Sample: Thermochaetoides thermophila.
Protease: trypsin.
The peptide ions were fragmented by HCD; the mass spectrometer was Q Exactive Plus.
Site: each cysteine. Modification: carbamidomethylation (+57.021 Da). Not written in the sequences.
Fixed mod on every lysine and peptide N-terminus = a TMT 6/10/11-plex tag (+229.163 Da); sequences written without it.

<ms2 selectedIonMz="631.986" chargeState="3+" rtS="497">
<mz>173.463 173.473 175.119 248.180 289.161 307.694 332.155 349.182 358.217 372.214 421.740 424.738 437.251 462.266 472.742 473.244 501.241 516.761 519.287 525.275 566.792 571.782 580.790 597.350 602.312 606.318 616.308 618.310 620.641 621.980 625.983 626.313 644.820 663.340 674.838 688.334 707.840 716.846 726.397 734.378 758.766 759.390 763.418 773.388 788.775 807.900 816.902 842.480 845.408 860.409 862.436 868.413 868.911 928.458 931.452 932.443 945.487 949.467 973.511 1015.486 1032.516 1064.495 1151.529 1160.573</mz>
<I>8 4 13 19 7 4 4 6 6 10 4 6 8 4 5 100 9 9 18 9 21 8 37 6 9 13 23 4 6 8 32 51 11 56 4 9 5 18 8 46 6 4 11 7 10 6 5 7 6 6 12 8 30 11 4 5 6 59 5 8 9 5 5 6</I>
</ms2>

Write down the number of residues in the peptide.
16 amino acid residues.

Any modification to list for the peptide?
Nope.

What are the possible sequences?
VREESDSQAGSGLSSR, probability 0.99

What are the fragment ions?
b6++ 473.244 | y10 949.467 | y7 663.340 | precursor-NH3+++ 626.313 | y8 734.378 | b8++ 580.790 | precursor-H2O+++ 625.983 | b9++ 616.308 | b12++ 716.846 | y5 519.287 | y6 606.318 | y1 175.119 | y9 862.436 | b10++ 644.820 | b6-NH3 928.458 | b4++ 372.214 | b7 1032.516 | b11++ 688.334 | b7++ 516.761 | b7-NH3 1015.486 | b8-H2O++ 571.782 | b4-NH3 726.397 | b13++ 773.388 | y3 349.182 | b3-NH3 597.350 | y9-NH3 845.408 | b6 945.487 | b14-H2O++ 807.900 | b8 1160.573 | b14++ 816.902 | y10-NH3 932.443 | b12-H2O++ 707.840 | y12 1151.529 | y11 1064.495 | b3++ 307.694 | y10-H2O 931.452 | y3-NH3 332.155 | y4 462.266